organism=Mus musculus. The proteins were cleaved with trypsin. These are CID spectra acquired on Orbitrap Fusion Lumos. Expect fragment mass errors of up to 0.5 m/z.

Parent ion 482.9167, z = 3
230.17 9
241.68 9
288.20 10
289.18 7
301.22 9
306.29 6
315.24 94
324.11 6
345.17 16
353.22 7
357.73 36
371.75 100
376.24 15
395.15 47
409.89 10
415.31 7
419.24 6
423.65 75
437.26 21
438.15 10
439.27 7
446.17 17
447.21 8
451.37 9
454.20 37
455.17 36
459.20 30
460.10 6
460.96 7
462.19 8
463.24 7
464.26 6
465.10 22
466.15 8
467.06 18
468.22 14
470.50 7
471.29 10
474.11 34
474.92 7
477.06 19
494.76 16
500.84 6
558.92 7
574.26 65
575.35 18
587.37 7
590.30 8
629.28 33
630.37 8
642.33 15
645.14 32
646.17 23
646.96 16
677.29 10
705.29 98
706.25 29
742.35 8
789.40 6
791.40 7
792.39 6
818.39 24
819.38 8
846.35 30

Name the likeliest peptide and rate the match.
(+229.16)-DHFLMDGQVR
How sure: firm, 99%
Not ruled out: nothing close

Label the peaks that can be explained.
459.20 = y4, 230.17 = y4^2, 574.26 = y5, 705.29 = y6, 353.22 = y6^2, 818.39 = y7, 409.89 = y7^2, 345.17 = b1, 241.68 = b2^2, 629.28 = b3, 315.24 = b3^2, 742.35 = b4, 371.75 = b4^2, 437.26 = b5^2, 494.76 = b6^2, 587.37 = b8^2, 454.20 = a2, 477.06 = precursor-H2O^3, 460.10 = y4 M+1, 575.35 = y5 M+1, 630.37 = b3 M+1, 706.25 = y6 M+1, 819.38 = y7 M+1

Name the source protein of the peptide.
Semaphorin-4B (Sema4b, Q62179), residues 412 to 421.

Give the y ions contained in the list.
y4, y5, y6 and y7.

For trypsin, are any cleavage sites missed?
None present.

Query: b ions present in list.
b1, b2, b3, b4, b5, b6 and b8.